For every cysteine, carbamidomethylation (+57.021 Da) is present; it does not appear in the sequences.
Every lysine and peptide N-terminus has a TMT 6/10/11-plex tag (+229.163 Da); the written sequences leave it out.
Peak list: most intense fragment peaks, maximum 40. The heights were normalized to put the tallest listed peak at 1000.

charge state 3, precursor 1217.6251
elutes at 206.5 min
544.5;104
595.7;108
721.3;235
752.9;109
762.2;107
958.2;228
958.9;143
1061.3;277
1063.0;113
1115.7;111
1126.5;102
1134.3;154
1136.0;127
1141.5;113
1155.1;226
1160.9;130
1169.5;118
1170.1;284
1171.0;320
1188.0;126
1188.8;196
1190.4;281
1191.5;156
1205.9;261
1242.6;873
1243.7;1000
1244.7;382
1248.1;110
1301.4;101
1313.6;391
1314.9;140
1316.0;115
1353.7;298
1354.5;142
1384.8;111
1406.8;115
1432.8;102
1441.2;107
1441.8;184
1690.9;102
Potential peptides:
1) GAS(+79.97)PVPESSLTADLLSVDAFAAPSPASTASPAK, 45%
2) GASPVPESSLTADLLS(+79.97)VDAFAAPSPASTASPAK, 10%
Positional isomers that this scan does not fully resolve.
Annotated peaks for the first candidate:
544.5;104 [y3]
595.7;108 [unknown]
721.3;235 [b5]
752.9;109 [unknown]
762.2;107 [unknown]
958.2;228 [unknown]
958.9;143 [unknown]
1061.3;277 [unknown]
1063.0;113 [unknown]
1115.7;111 [unknown]
1126.5;102 [unknown]
1134.3;154 [b20^2+]
1136.0;127 [unknown]
1141.5;113 [unknown]
1155.1;226 [unknown]
1160.9;130 [unknown]
1169.5;118 [b21^2+]
1170.1;284 [unknown]
1171.0;320 [unknown]
1188.0;126 [unknown]
1188.8;196 [unknown]
1190.4;281 [unknown]
1191.5;156 [unknown]
1205.9;261 [unknown]
1242.6;873 [y11]
1243.7;1000 [unknown]
1244.7;382 [unknown]
1248.1;110 [b24-H3PO4^2+]
1301.4;101 [unknown]
1313.6;391 [y12]
1314.9;140 [unknown]
1316.0;115 [unknown]
1353.7;298 [unknown]
1354.5;142 [unknown]
1384.8;111 [y13]
1406.8;115 [b12]
1432.8;102 [unknown]
1441.2;107 [unknown]
1441.8;184 [unknown]
1690.9;102 [unknown]

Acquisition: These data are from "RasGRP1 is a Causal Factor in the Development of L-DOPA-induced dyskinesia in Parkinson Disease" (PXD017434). Sampled organism(s): Mus musculus. Striatum lysed in RIPA, acetone precipitated, reduced/alkylated, trypsin digested, TMT labelled and pooled; phosphopeptides enriched with Fe-NTA; nanoLC on PepMap C18 (240 min gradient), Orbitrap Fusion SPS-MS3. Recorded for this sample: material: striatum; treatment: L-DOPA; extract: phosphopeptide enrichment (Fe-NTA). Proteolytic enzyme: trypsin. Fragmentation was carried out by CID, with Orbitrap Fusion as the instrument. Fragment masses are of low resolution, good to about 0.5 m/z.